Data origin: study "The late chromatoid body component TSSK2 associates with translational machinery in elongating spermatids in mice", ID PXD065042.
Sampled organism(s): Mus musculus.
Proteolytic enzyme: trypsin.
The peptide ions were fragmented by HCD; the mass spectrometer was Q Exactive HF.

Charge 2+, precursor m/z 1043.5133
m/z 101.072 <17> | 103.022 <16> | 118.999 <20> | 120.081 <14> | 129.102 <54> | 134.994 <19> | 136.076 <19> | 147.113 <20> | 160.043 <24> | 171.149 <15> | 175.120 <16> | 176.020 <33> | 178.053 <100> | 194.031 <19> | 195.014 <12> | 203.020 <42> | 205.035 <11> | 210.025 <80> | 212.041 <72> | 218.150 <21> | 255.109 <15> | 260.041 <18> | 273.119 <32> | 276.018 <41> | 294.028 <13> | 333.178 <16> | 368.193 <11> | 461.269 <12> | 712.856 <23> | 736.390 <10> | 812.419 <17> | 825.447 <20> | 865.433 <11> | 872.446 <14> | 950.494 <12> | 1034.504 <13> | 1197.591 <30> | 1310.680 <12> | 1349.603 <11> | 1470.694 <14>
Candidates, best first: {"GNTLTQC[Carbamidomethyl]LGFQEFQKDAK via the M+1 peak": "very strong"}
Molecular formula: C90H141N25O30S
Theoretical neutral mass: 2083.9997 Da
Protein: Spectrin beta chain, erythrocytic (Sptb, P15508)
Location: 1153-1170
Species: Mus musculus
Assignments:
| m/z | ion |
|---|---|
| 101.072 | immonium Q |
| 120.081 | immonium F |
| 129.102 | y1-H2O |
| 147.113 | y1 |
| 218.150 | y2 |
| 255.109 | b3-H2O |
| 273.119 | b3 |
| 333.178 | y3 |
| 368.193 | b4-H2O |
| 461.269 | y4 |
| 736.390 | y6 |
| 865.433 | y7 |
| 1034.504 | prec-NH3++ |
| 1197.591 | y10 |
| 1310.680 | y11 |
| 1349.603 | b12 |
| 1470.694 | y12 |